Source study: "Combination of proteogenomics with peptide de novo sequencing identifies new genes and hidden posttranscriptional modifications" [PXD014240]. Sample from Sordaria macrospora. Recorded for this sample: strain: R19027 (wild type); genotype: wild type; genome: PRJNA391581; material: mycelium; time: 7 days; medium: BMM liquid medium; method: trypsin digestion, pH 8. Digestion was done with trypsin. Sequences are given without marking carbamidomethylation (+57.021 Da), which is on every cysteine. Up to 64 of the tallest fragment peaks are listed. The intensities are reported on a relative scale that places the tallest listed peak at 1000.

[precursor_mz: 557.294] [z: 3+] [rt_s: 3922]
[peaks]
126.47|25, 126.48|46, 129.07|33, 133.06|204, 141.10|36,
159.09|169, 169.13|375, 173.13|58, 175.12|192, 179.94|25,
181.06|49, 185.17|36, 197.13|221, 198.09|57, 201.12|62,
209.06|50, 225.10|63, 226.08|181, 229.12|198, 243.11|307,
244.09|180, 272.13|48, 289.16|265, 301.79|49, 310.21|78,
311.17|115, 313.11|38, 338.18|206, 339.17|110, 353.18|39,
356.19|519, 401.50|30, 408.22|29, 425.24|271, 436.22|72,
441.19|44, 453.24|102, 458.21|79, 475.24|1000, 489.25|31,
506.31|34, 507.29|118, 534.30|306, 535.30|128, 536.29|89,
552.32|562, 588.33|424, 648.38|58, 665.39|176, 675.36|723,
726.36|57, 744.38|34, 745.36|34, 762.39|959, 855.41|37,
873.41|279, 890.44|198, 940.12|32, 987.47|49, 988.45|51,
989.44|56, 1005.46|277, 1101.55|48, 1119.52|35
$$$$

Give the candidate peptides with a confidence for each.
QNLPVIDQSSLWNR
Probability correct: 0.99
Other candidates: none found

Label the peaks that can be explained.
mz,ion
175.12,y1
289.16,y2
475.24,y3
588.33,y4
675.36,y5
338.18,y5^2
762.39,y6
890.44,y7
1005.46,y8
243.11,b2
356.19,b3
453.24,b4
552.32,b5
665.39,b6
272.13,y2-NH3
458.21,y3-NH3
744.38,y6-H2O
745.36,y6-NH3
873.41,y7-NH3
987.47,y8-H2O
988.45,y8-NH3
225.10,b2-H2O
226.08,b2-NH3
339.17,b3-NH3
436.22,b4-NH3
534.30,b5-H2O
648.38,b6-NH3
169.13,internal PV-CO
173.13,internal SL-CO
197.13,internal PV
201.12,internal SL
229.12,internal ID
244.09,internal DQ
310.21,internal LPV
425.24,internal PVID
159.09,Imm-W

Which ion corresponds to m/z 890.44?
Identity of m/z 890.44: y7 - the last 7 residues (QSSLWNR), charge 1+.

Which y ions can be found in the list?
y1, y2, y3, y4, y5, y6, y7 and y8.

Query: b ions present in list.
b2, b3, b4, b5 and b6.